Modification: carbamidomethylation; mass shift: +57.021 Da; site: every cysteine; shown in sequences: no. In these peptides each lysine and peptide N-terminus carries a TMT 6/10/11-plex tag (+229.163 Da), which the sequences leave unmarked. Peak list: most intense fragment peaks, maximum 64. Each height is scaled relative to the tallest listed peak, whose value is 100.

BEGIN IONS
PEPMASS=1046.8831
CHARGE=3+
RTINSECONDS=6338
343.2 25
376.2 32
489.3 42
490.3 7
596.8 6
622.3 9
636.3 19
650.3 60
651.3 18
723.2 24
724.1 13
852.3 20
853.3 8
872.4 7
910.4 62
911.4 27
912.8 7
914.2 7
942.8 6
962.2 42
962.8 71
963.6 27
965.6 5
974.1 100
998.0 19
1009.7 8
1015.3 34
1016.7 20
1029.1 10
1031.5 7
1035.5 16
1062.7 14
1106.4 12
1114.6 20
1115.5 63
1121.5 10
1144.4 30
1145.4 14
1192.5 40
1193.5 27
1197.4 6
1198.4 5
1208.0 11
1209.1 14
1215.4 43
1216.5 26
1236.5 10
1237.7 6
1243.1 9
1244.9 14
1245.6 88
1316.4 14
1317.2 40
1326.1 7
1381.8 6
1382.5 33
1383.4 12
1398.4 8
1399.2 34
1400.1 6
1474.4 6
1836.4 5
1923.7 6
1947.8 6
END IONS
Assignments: 343.2 (b1) | 376.2 (y1) | 489.3 (y2) | 490.3 (y2 13C) | 596.8 (b9 2+) | 622.3 (a4) | 636.3 (y3) | 650.3 (b4) | 651.3 (b4 13C) | 723.2 (y4) | 724.1 (y4 13C) | 852.3 (y5) | 853.3 (y5 13C) | 910.4 (b6) | 911.4 (b6 13C) | 912.8 (b14 2+) | 962.8 (b15 2+) | 974.1 (y14 2+) | 998.0 (b16 2+) | 1009.7 (y15 2+) | 1015.3 (y6) | 1062.7 (b17 2+) | 1106.4 (y17-NH3 2+ or y17-H2O 2+) | 1115.5 (y17 2+) | 1121.5 (b8) | 1144.4 (y7) | 1145.4 (y7 13C) | 1192.5 (b9) | 1193.5 (b9 13C) | 1197.4 (y8-H2O) | 1209.1 (b19 2+) | 1215.4 (y8) | 1216.5 (y8 13C) | 1236.5 (y19-NH3 2+ or y19-H2O 2+) | 1243.1 (b20-H2O 2+) | 1245.6 (y19 2+) | 1316.4 (b21-H2O 2+) | 1326.1 (b21 2+) | 1382.5 (b22 2+) | 1399.2 (y22 2+) | 1923.7 (b15)
Interpretation: LPPIPYPNAPCFNNVAEYESFLK (firm)
PTMs: only the fixed ones
Precursor error: -0.9 ppm
Bond coverage: 14 of 22
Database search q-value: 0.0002
Organism: Mus musculus
Measured neutral mass: 3137.627 Da
Residues the ladder does not order: P2-I4, P5-Y6, P7-N8, P10-N14

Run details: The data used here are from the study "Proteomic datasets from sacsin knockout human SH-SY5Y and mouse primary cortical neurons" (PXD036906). The origin of the sample is Mus musculus. Lysates acetone precipitated, reduced, alkylated, trypsin digested, TMT labelled and mixed, high pH reversed-phase fractionated into 24 concatenated fractions; nanoLC C18 on Orbitrap Fusion Lumos in SPS-MS3 mode. Protein digestion was performed with trypsin. Fragmented using CID. Fragment m/z values are accurate only to about 0.5.